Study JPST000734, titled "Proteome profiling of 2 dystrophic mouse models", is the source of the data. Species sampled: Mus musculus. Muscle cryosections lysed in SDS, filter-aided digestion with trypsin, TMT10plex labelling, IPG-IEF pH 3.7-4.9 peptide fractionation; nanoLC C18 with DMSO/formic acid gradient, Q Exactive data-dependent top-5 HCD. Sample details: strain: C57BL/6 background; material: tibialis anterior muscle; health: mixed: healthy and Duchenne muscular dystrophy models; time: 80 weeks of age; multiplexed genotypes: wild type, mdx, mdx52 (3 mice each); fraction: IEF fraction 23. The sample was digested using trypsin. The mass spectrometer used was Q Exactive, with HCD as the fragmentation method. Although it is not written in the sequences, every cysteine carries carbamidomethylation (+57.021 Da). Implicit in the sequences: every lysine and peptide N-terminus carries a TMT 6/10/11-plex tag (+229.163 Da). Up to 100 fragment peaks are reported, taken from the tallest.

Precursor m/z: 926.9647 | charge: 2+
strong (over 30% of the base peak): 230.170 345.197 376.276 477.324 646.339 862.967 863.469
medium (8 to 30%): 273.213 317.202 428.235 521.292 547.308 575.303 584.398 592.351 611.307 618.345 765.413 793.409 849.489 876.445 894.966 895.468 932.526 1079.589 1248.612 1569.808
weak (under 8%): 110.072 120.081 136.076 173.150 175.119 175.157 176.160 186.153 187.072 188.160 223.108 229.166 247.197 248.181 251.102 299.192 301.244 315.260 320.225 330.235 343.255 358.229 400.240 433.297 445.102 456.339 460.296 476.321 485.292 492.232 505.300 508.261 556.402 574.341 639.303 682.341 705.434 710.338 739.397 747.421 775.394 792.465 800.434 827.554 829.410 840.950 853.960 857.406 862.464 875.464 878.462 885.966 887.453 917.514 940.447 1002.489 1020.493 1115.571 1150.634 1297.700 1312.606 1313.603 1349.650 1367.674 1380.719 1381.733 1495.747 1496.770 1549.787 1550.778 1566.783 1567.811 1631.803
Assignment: DM(+15.99)FAFM(+15.99)GSLDTK
Confidence in the match: 99%
Modified residues: oxidation on M2 and oxidation on M6 | Chemical formula: C76[13C]8H131N15[15N]2O25S2 | Monoisotopic mass: 1851.9153 Da | Mass error: -0.2 ppm | Intensity explained: 55% | Bond coverage: 11 of 11 | Protein: BRISC and BRCA1-A complex member 1 (Babam1, Q3UI43) | Neutral mass: 1851.915 Da
Interpreted peaks: imm(F) (120.08) | cleaved tag (230.17) | a1 (317.20) | b1 (345.20) | y1 (376.28) | b2-CH4SO (428.24) | y2-NH3 (460.30) | y2 (477.32) | b2 (492.23) | y3-H2O (574.34) | b3-CH4SO (575.30) | y3 (592.35) | a3 (611.31) | b3 (639.30) | b4-CH4SO (646.34) | a4 (682.34) | y4 (705.43) | b4 (710.34) | y5 (792.47) | b5-CH4SO (793.41) | a5 (829.41) | y6 (849.49) | b5 (857.41) | precursor-CH4SO²⁺ (894.97) | precursor-CH4SO²⁺+i (895.47) | y7-CH4SO (932.53) | b6-CH4SO (940.45) | y8-CH4SO (1079.59) | y9-CH4SO (1150.63) | y10-CH4SO (1297.70) | b10-CH4SO (1312.61) | b10-CH4SO+i (1313.60)